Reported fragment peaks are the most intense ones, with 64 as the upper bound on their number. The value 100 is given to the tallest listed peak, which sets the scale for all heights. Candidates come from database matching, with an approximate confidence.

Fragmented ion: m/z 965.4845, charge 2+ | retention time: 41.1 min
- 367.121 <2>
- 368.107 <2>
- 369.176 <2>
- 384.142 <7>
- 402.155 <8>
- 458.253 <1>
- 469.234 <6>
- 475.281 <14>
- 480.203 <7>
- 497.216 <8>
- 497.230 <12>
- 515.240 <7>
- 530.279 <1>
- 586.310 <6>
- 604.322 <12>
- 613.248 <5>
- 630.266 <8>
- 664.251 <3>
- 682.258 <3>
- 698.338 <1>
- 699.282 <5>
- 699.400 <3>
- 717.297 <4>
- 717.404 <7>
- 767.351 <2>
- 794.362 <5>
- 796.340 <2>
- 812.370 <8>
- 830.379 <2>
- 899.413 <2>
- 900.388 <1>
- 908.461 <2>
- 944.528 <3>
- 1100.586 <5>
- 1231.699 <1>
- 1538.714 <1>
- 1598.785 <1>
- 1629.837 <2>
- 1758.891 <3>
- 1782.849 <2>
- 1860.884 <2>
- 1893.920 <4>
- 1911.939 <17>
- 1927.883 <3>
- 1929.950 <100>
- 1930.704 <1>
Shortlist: no reliable match

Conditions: organism=Neocapritermes taracua. Experimental condition: material: purified blue laccase BP76 protein; extract: LysC and trypsin digest. Digestion: trypsin. Data acquired on timsTOF SCP.